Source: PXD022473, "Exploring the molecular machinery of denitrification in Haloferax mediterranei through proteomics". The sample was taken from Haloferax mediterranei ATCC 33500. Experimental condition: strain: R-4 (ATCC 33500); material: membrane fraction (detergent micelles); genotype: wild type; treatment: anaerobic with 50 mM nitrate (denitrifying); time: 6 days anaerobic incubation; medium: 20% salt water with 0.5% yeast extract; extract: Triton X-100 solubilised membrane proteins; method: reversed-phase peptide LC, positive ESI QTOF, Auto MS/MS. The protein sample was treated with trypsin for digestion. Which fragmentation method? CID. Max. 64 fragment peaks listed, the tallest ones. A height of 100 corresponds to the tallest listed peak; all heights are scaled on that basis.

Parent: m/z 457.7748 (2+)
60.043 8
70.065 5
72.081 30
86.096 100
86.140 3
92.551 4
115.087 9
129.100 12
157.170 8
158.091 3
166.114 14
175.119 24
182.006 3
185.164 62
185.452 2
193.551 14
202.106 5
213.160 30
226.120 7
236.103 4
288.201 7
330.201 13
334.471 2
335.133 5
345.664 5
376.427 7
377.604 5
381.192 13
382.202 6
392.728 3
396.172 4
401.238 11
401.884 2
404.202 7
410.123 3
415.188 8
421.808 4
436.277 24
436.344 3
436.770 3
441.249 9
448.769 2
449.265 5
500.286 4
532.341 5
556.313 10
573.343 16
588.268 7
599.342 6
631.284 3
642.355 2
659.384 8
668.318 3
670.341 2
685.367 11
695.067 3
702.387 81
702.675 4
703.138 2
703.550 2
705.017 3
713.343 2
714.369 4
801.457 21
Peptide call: IVENK(+43.01)LR
Posterior probability: 0.60
Not ruled out: LVELERR [0.25]
Different peptides fit this precursor.
Neutral mass: 913.535 Da
Peak identities (best match): 175.119 y(1); 288.201 y(2); 573.343 y(4); 702.387 y(5); 801.457 y(6); 401.238 y(6)++; 213.160 b(2); 158.091 y(1)-NH3; 556.313 y(4)-NH3; 685.367 y(5)-NH3; 185.164 a(2); 448.769 precursor-H2O++; 449.265 precursor-NH3++; 72.081 Imm-V; 86.096 Imm-L/I